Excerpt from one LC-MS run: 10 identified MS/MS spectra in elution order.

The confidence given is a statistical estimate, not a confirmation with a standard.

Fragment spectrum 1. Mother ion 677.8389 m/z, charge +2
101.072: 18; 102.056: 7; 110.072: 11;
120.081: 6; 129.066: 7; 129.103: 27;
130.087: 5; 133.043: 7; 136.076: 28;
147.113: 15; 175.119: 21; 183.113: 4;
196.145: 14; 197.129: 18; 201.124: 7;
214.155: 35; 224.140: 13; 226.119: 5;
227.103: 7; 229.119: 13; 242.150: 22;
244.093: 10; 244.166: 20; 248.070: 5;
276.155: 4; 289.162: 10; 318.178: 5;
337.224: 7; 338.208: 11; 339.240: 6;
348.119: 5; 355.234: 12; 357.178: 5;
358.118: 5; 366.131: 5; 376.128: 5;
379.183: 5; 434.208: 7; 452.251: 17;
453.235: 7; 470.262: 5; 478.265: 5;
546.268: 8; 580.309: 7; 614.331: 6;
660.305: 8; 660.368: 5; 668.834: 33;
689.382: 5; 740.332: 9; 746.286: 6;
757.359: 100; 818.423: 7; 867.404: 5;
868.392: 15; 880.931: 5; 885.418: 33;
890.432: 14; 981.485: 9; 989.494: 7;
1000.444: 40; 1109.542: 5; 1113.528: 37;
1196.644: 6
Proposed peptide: QLLDQPNQENR (very strong, 99%)
Chemical formula: C55H91N19O21; Stretches of unproven order: Q1-L2, Q8-E9
Annotated peaks: 101.07 (a1) | 102.06 (imm. E) | 175.12 (y1) | 201.12 (LD-CO internal) | 214.16 (a2) | 224.14 (b2-H2O) | 226.12 (QP internal) | 229.12 (LD internal) | 242.15 (b2) | 244.09 (DQ internal) | 289.16 (y2) | 337.22 (b3-H2O) | 338.21 (b3-NH3) | 355.23 (b3) | 357.18 (LDQ internal) | 379.18 (y6++) | 434.21 (y7-H2O++) | 452.25 (b4-H2O) | 453.24 (b4-NH3) | 470.26 (b4) | 546.27 (y4) | 580.31 (b5-H2O) | 660.31 (y5) | 668.83 (precursor-H2O++) | 740.33 (y6-NH3) | 757.36 (y6) | 867.40 (y7-H2O) | 868.39 (y7-NH3) | 885.42 (y7) | 1000.44 (y8) | 1113.53 (y9)
Likely co-fragmented peptide: C(cam)SQYETEIQAK (2+), giving 147.11 (y1) | 248.07 (b2) | 376.13 (b3) | 689.38 (y6) | 818.42 (y7) | 981.49 (y8) | 1109.54 (y9)

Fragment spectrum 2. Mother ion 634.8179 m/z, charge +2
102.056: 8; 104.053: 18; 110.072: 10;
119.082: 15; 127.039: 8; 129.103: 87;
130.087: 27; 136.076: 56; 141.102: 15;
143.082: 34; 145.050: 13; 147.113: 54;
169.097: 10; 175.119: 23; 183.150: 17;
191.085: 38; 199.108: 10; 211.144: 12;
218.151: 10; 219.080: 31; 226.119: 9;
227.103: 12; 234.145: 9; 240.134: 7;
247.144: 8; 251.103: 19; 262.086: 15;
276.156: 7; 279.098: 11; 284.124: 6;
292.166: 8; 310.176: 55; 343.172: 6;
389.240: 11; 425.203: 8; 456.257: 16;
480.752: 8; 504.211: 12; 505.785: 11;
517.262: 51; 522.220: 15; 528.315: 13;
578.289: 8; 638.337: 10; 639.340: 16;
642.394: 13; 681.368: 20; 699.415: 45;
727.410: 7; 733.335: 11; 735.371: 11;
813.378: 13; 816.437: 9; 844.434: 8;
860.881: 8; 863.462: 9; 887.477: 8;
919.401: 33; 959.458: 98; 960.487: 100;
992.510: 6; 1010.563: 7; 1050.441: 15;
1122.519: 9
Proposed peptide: GREIPGAYDYK (very strong, 99%)
Chemical formula: C57H85N15O18; Stretches of unproven order: G1-E3, P5-A7
Annotated peaks: 102.06 (imm. E) | 129.10 (y1-H2O) | 130.09 (y1-NH3) | 136.08 (imm. Y) | 147.11 (y1) | 226.12 (PGA internal) | 292.17 (y2-H2O) | 310.18 (y2) | 343.17 (b3) | 425.20 (y3) | 456.26 (b4) | 504.21 (PGAYD internal) | 681.37 (b7) | 813.38 (y7) | 816.44 (a8) | 844.43 (b8) | 959.46 (b9) | 1122.52 (b10)

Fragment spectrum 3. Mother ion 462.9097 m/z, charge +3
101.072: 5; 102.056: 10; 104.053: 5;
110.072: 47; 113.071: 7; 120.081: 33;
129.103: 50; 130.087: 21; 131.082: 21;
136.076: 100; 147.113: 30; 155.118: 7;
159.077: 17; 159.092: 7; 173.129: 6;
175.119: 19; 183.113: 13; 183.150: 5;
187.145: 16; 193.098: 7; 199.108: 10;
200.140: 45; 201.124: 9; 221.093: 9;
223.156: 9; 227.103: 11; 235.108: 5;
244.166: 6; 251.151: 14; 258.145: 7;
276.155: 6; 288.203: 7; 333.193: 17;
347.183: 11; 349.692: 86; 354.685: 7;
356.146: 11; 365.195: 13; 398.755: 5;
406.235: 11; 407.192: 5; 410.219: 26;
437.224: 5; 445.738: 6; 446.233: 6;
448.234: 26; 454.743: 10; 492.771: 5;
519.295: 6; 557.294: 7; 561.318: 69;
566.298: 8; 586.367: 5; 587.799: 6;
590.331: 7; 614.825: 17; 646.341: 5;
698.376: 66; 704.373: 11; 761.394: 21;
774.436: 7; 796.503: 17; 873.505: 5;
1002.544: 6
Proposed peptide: ASPEEVKEQLEK (very strong, 99%)
Chemical formula: C59H99N15O23; Stretches of unproven order: A1-S2, E8-L10
Annotated peaks: 101.07 (imm. Q) | 102.06 (imm. E) | 129.10 (y1-H2O) | 130.09 (y1-NH3) | 131.08 (a2) | 147.11 (y1) | 159.08 (b2) | 258.15 (y2-H2O) | 276.16 (y2) | 410.22 (y10+++) | 492.77 (y8-H2O++) | 557.29 (y9-H2O++) | 566.30 (y9++) | 614.83 (y10++) | 646.34 (y5) | 774.44 (y6) | 873.51 (y7) | 1002.54 (y8)
Likely co-fragmented peptide: NLHLC(cam)IR (2+), giving 175.12 (y1) | 288.20 (y2) | 365.20 (b3) | 448.23 (y3) | 561.32 (y4) | 698.38 (y5)

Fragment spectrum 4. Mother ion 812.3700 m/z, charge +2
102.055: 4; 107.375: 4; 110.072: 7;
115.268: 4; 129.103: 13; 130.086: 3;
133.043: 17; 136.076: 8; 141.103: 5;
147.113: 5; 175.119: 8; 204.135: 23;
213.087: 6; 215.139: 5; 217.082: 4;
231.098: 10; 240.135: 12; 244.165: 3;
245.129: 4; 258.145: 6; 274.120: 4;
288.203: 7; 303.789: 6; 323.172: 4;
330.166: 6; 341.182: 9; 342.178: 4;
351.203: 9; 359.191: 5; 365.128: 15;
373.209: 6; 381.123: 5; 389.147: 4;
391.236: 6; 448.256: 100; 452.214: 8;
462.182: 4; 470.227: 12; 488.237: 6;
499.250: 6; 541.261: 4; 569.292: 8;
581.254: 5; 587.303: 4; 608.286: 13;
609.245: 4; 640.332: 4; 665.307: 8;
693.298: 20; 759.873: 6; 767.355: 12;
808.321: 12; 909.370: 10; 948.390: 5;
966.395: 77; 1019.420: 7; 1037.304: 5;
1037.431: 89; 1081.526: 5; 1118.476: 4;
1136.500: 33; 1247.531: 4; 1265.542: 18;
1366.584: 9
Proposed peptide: GSLTEVAGTDC(cam)SSPSR (very strong, 99%)
Chemical formula: C63H106N20O28S; Stretches of unproven order: G1-L3, C11-S13, P14-S15
Annotated peaks: 102.06 (imm. E) | 133.04 (imm. C(cam)) | 175.12 (y1) | 213.09 (TE-H2O internal) | 215.14 (LT internal) | 217.08 (TD internal) | 231.10 (TE internal) | 240.14 (b3-H2O) | 258.15 (b3) | 330.17 (TEV internal) | 341.18 (b4-H2O) | 342.18 (y3-NH3) | 359.19 (b4) | 470.23 (b5-H2O) | 488.24 (b5) | 569.29 (b6-H2O) | 587.30 (b6) | 640.33 (b7-H2O) | 693.30 (y6) | 808.32 (y7) | 909.37 (y8) | 948.39 (y9-H2O) | 966.40 (y9) | 1019.42 (y10-H2O) | 1037.43 (y10) | 1118.48 (y11-H2O) | 1136.50 (y11) | 1247.53 (b13-H2O) | 1265.54 (b13) | 1366.58 (y13)

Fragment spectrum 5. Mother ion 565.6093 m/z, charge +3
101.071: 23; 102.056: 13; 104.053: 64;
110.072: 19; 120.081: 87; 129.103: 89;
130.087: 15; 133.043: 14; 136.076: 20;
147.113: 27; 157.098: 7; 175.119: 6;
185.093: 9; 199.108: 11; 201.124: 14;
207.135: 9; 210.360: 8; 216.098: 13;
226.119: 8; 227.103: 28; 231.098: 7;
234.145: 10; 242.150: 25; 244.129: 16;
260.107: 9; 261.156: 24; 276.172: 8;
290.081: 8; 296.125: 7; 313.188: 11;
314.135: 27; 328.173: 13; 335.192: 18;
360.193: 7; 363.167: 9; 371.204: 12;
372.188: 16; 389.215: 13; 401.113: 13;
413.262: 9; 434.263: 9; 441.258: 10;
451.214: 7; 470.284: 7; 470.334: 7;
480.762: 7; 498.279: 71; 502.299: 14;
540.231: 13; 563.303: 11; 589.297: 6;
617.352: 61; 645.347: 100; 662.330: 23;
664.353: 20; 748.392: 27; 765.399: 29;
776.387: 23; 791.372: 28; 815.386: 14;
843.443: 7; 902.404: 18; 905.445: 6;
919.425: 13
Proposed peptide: RGNIGFMQEC(cam)LQNK (very strong, 99%)
Chemical formula: C70H115N23O22S2; Stretches of unproven order: R1-N3
Annotated peaks: 101.07 (imm. Q) | 102.06 (imm. E) | 104.05 (imm. M) | 120.08 (imm. F) | 129.10 (y1-H2O) | 130.09 (y1-NH3) | 133.04 (imm. C(cam)) | 147.11 (y1) | 242.15 (LQ internal) | 244.13 (y2-NH3) | 260.11 (MQ internal) | 261.16 (y2) | 290.08 (EC(cam) internal) | 328.17 (b3) | 371.20 (y3-H2O) | 372.19 (y3-NH3) | 389.22 (y3) | 413.26 (a4) | 441.26 (b4) | 451.21 (y7-H2O++) | 470.28 (a5) | 498.28 (b5) | 502.30 (y4) | 617.35 (a6) | 645.35 (b6) | 662.33 (y5) | 748.39 (a7) | 776.39 (b7) | 791.37 (y6) | 902.40 (y7-NH3) | 919.43 (y7)
Likely co-fragmented peptide: FKPESPEITTEVTSK (3+), giving 234.15 (y2) | 276.17 (b2) | 335.19 (y3) | 434.26 (y4) | 563.30 (y5) | 589.30 (b5) | 664.35 (y6) | 765.40 (y7)

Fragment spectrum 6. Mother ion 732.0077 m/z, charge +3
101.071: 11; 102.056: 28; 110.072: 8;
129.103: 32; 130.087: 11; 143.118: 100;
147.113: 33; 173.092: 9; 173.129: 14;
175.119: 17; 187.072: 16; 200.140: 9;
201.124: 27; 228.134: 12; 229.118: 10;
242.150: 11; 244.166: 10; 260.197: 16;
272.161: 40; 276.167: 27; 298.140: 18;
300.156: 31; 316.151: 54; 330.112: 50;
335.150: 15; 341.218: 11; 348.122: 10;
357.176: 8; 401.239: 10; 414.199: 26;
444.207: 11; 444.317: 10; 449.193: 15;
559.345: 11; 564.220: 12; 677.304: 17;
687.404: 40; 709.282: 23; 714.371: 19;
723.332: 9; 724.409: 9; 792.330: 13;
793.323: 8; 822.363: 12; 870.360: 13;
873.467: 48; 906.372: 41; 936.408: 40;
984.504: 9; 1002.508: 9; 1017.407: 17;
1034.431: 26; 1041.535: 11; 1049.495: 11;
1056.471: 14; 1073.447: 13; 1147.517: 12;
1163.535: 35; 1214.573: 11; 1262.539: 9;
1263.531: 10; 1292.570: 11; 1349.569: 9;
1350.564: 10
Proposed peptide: EAM(ox)IEKEEDTEGEGADALIK (strong, 90%)
Chemical formula: C90H148N22O39S; Stretches of unproven order: E1-M3, I4-T10, G12-E13, G14-A15, A17-L18
Annotated peaks: 102.06 (a1) | 129.10 (y1-H2O) | 130.09 (y1-NH3) | 147.11 (y1) | 173.09 (a2) | 260.20 (y2) | 300.16 (DAL internal) | 330.11 (b3-H2O) | 348.12 (b3) | 444.32 (y4) | 559.35 (y5) | 687.40 (y7) | 873.47 (y9) | 984.50 (y10-H2O) | 1002.51 (y10) | 1073.45 (b9-H2O)

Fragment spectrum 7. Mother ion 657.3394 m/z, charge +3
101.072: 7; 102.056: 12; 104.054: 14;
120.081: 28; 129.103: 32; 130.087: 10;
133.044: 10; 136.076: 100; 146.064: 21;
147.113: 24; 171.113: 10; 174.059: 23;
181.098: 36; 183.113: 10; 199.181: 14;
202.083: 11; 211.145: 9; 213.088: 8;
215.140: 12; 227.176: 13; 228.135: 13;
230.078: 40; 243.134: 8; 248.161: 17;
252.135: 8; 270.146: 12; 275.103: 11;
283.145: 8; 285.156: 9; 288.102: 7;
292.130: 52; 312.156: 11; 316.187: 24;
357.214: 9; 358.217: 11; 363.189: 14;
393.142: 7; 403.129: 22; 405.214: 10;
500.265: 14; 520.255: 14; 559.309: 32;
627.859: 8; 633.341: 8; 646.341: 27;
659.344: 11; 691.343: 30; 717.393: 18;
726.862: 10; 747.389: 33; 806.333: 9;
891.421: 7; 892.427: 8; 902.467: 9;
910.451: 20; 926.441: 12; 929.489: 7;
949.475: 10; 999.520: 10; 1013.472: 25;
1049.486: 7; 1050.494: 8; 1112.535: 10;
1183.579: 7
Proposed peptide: YQILAPTAVSGQFM(ox)DGKK (very strong, 99%)
Chemical formula: C88H140N22O27S; Stretches of unproven order: Y1-Q2, P6-T7, G11-K17
Annotated peaks: 101.07 (imm. Q) | 104.05 (imm. M) | 120.08 (imm. F) | 129.10 (y1-H2O) | 130.09 (y1-NH3) | 136.08 (imm. Y) | 147.11 (y1) | 252.14 (APT-H2O internal) | 270.15 (APT internal) | 275.10 (b2-NH3) | 292.13 (b2) | 405.21 (b3) | 659.34 (y13-CH4SO++) | 691.34 (y13++) | 726.86 (y14++) | 926.44 (y8) | 949.48 (y9-CH4SO) | 1013.47 (y9) | 1112.54 (y10) | 1183.58 (y11)

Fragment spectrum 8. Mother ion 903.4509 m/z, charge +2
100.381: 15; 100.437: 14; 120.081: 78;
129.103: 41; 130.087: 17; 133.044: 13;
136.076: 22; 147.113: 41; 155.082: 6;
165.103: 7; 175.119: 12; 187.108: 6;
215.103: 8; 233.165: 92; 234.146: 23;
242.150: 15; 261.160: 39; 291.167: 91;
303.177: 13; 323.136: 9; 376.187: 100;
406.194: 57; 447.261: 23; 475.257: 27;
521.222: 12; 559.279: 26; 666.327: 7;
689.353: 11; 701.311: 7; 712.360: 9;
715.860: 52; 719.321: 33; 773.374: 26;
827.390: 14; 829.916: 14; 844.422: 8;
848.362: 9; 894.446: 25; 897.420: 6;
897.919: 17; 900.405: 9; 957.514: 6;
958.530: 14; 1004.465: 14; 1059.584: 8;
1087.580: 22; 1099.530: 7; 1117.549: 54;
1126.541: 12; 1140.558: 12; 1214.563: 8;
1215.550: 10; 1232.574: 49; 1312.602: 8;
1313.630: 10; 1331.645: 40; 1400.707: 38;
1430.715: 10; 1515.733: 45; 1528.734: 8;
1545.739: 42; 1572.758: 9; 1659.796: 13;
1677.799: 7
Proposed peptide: FIDVVDLREPTDDGSK (very strong, 99%)
Chemical formula: C78H124N20O29; Stretches of unproven order: P10-T11
Annotated peaks: 120.08 (imm. F) | 129.10 (y1-H2O) | 130.09 (y1-NH3) | 147.11 (y1) | 187.11 (DV-CO internal) | 215.10 (DV internal) | 233.17 (a2) | 234.15 (y2) | 261.16 (b2) | 291.17 (y3) | 376.19 (b3) | 406.19 (y4) | 447.26 (a4) | 475.26 (b4) | 521.22 (y5) | 559.28 (y10++) | 666.33 (y12++) | 689.35 (b6) | 701.31 (y7-H2O) | 715.86 (y13++) | 719.32 (y7) | 773.37 (y14++) | 829.92 (y15++) | 848.36 (y8) | 894.45 (precursor-H2O++) | 958.53 (b8) | 1004.47 (y9) | 1059.58 (a9) | 1087.58 (b9) | 1099.53 (y10-H2O) | 1117.55 (y10) | 1214.56 (y11-H2O) | 1215.55 (y11-NH3) | 1232.57 (y11) | 1313.63 (y12-H2O) | 1331.65 (y12) | 1400.71 (b12) | 1430.72 (y13) | 1515.73 (b13) | 1545.74 (y14) | 1572.76 (b14) | 1659.80 (b15)

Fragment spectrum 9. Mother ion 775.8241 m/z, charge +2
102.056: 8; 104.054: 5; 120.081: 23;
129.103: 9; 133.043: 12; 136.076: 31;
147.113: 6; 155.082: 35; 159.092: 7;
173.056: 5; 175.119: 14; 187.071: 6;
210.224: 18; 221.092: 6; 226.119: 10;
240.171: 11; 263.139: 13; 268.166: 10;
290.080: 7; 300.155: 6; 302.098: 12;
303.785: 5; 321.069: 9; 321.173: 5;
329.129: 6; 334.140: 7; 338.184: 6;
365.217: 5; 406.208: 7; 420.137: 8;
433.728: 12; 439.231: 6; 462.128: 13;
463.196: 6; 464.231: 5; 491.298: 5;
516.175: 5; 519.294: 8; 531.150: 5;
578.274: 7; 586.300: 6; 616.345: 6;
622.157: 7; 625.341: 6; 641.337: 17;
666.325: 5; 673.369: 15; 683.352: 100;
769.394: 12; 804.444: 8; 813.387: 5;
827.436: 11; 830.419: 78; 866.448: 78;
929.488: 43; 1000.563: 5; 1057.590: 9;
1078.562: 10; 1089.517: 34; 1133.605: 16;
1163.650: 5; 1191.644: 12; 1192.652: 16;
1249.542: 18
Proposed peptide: DGEC(cam)C(cam)VFPFTYR (very strong, 99%)
Chemical formula: C68H95N17O21S2; Stretches of unproven order: D1-G2
Annotated peaks: 102.06 (imm. E) | 120.08 (imm. F) | 133.04 (imm. C(cam)) | 136.08 (imm. Y) | 173.06 (b2) | 175.12 (y1) | 187.07 (GE internal) | 290.08 (EC(cam) internal) | 302.10 (b3) | 321.07 (C(cam)C(cam) internal) | 338.18 (y2) | 420.14 (C(cam)C(cam)V internal) | 439.23 (y3) | 462.13 (b4) | 586.30 (y4) | 622.16 (b5) | 666.33 (y5-NH3) | 683.35 (y5) | 813.39 (y6-NH3) | 830.42 (y6) | 929.49 (y7) | 1089.52 (y8) | 1249.54 (y9)

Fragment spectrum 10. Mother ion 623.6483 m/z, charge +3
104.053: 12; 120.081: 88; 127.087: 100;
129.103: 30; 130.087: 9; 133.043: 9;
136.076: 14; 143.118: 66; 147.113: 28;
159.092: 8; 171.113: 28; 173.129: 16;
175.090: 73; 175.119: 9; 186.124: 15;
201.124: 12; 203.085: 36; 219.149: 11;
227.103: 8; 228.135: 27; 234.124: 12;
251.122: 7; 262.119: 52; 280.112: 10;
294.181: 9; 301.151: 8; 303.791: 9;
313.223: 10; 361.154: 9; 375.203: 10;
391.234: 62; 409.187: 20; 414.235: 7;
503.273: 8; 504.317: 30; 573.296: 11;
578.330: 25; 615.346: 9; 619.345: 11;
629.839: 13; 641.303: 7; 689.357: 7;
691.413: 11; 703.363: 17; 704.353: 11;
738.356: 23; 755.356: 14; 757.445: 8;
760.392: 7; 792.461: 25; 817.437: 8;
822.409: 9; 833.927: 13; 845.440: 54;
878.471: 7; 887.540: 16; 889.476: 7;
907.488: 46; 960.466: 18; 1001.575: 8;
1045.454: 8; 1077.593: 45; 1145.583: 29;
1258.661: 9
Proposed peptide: AMFNFLGKDPEDLPFK (very strong, 99%)
Chemical formula: C88H129N19O24S; Stretches of unproven order: A1-M2, N4-F5, G7-K8, P10-E11
Annotated peaks: 104.05 (imm. M) | 120.08 (imm. F) | 129.10 (y1-H2O) | 130.09 (y1-NH3) | 147.11 (y1) | 175.09 (a2) | 203.09 (b2) | 294.18 (y2) | 301.15 (GKD internal) | 375.20 (NFL internal) | 391.23 (y3) | 409.19 (FNF internal) | 414.24 (LGKD internal) | 504.32 (y4) | 573.30 (y10++) | 619.35 (y5) | 629.84 (y11++) | 760.39 (y13++) | 833.93 (y14++) | 845.44 (y7) | 960.47 (y8) | 1145.58 (y10) | 1258.66 (y11)
Likely co-fragmented peptide: GIGLDTIGNFIK (2+), giving 171.11 (b2) | 228.14 (b3) | 578.33 (y5) | 691.41 (y6) | 792.46 (y7) | 907.49 (y8) | 1077.59 (y10)

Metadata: The analysed material came from Actinia fragacea. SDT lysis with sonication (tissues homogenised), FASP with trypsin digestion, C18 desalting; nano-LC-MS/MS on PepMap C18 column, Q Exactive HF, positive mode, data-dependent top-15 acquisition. Conditions of this sample: extract: SDT buffer protein extract, trypsin digest. Proteolysis: trypsin. Spectra were acquired by HCD fragmentation; the instrument was Q Exactive HF.